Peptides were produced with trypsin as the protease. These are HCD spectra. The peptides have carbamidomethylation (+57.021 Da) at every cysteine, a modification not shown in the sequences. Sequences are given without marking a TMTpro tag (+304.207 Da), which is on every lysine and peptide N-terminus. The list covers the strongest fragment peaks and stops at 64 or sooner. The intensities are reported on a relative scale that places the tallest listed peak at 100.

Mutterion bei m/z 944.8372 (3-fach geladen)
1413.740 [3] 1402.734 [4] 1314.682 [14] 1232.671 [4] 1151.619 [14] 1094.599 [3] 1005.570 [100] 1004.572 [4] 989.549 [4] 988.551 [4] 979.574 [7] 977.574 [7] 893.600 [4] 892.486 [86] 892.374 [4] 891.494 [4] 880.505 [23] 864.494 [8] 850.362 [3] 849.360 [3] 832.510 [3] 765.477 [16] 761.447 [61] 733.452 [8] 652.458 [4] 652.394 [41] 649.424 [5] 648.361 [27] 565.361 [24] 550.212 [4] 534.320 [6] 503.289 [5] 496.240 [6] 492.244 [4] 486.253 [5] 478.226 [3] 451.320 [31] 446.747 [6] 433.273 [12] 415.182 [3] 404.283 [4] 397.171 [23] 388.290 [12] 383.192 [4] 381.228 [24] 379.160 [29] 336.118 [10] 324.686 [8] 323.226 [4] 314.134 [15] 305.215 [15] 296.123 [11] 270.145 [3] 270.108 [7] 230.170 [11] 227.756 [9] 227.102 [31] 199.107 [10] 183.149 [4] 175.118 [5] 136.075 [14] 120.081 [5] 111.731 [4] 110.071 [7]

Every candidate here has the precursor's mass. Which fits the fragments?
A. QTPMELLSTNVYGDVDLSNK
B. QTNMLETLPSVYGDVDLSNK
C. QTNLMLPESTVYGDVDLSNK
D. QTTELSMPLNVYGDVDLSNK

Choose C, QTNLMLPESTVYGDVDLSNK. The b and y ion matches total 12 for A, 14 for B, 16 for C and 12 for D.

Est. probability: 99%
Annotated peaks: y(1) at 451.320 | y(2) at 565.361 | y(3) at 652.394 | y(4) at 765.477 | y(5) at 880.505 | y(6) at 979.574 | y(7) at 1094.599 | y(8) at 1151.619 | y(9) at 1314.682 | y(10) at 1413.740 | b(1) at 433.273 | b(2) at 534.320 | b(3) at 648.361 | b(4) at 761.447 | b(5) at 892.486 | b(6) at 1005.570 | b(6)-NH3 at 988.551 | a(4) at 733.452 | a(5) at 864.494 | a(6) at 977.574 | PE-CO internal at 199.107 | PE internal at 227.102 | PES-H2O internal at 296.123 | PES internal at 314.134 | YGD internal at 336.118 | PEST internal at 415.182 | imm(Y) at 136.075 | intact tag at 305.215 | b(6)-NH3 isotope at 989.549